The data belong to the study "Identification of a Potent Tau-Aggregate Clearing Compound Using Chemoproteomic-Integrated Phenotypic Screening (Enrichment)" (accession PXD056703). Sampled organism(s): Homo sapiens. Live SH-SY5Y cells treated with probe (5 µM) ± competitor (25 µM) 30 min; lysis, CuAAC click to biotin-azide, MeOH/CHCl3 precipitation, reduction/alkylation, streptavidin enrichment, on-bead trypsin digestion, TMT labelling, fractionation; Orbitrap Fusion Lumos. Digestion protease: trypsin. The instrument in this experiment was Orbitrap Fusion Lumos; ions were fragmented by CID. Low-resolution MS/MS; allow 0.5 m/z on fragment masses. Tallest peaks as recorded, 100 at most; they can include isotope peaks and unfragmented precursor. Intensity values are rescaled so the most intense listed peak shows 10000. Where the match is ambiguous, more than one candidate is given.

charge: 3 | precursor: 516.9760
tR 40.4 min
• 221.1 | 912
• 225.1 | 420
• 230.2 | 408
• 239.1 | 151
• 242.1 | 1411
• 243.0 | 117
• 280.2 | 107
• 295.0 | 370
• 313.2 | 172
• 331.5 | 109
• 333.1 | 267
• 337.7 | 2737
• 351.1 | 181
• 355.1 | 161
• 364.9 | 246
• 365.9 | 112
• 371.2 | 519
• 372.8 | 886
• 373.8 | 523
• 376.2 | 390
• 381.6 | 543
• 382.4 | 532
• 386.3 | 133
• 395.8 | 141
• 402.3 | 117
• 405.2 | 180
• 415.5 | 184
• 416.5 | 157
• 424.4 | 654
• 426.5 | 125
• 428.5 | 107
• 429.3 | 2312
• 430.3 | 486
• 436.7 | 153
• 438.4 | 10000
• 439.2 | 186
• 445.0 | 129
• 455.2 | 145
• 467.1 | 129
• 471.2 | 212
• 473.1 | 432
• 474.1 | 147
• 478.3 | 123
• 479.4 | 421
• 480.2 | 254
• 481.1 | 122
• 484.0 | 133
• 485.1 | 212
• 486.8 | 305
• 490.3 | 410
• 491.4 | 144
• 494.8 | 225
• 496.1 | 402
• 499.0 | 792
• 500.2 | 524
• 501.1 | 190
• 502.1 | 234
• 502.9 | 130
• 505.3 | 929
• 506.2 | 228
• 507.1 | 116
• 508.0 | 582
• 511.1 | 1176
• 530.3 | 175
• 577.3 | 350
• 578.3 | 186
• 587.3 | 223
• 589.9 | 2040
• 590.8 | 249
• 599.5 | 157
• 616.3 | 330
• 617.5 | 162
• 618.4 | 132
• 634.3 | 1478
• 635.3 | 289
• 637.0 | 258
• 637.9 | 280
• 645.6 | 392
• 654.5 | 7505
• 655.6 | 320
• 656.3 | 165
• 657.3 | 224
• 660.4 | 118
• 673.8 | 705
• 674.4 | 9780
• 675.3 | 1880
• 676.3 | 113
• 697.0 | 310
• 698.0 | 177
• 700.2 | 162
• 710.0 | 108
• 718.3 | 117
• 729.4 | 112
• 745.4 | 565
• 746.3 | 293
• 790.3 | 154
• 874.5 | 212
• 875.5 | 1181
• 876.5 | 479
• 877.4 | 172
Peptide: IQEFK[+229.1629]PSNK[+229.1629]
Certainty: 99%
Mods: a TMT 6/10/11-plex tag on K5 and a TMT 6/10/11-plex tag on K9 | Chemical formula: C65[13C]8H119N15[15N]2O19 | Calculated mass: 1547.9077 Da | Matched intensity: 64% | Species: Homo sapiens | Order not shown by the fragments: I1-Q2, F4-K5
Peak annotations: 376.2 y1, 490.3 y2, 577.3 y3, 674.4 y4, 337.7 y4++, 589.9 y6++, 654.5 y7++, 242.1 b2, 371.2 b3, 875.5 b5, 438.4 b5++, 486.8 b6++, 587.3 b8++, 429.3 b5-H2O++, 511.1 prec-H2O+++, 491.4 y2 isotope, 675.3 y4 isotope, 876.5 b5 isotope